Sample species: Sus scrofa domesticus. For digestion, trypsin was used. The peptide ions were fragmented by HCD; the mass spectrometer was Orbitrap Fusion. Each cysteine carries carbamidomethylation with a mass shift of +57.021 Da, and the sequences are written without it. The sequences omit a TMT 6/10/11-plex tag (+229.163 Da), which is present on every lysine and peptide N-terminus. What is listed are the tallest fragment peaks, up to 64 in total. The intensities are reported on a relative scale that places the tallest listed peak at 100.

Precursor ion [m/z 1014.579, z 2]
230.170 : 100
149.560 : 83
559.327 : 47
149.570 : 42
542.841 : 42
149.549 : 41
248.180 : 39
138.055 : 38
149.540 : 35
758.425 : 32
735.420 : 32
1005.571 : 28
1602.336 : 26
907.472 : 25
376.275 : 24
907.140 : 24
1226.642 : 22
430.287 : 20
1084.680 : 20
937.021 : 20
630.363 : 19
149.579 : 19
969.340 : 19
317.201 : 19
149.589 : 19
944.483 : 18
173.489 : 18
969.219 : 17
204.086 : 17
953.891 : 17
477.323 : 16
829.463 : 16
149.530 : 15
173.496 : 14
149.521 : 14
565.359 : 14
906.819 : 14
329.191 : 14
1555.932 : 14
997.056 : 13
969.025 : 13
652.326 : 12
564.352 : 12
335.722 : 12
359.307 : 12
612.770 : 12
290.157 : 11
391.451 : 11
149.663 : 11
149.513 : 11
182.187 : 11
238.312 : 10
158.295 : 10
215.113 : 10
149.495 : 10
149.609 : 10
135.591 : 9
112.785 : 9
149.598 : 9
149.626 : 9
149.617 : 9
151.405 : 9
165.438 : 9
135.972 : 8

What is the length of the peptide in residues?
Its length is 12 residues.

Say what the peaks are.
y1 +K 376.275
y2 +T 477.323
y3 +S 564.352
y5 +KY 1084.680
y9++ 735.420
b1 +S 317.201
b2 +L 430.287
b3 +E 559.327
b4 +A 630.363
b5 +Q 758.425
b6 +A 829.463
b7 +D 944.483
prec-H2O++ 1005.571
tag ion 230.170

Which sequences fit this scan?
SLEAQADKYSTK (confidence 0.99)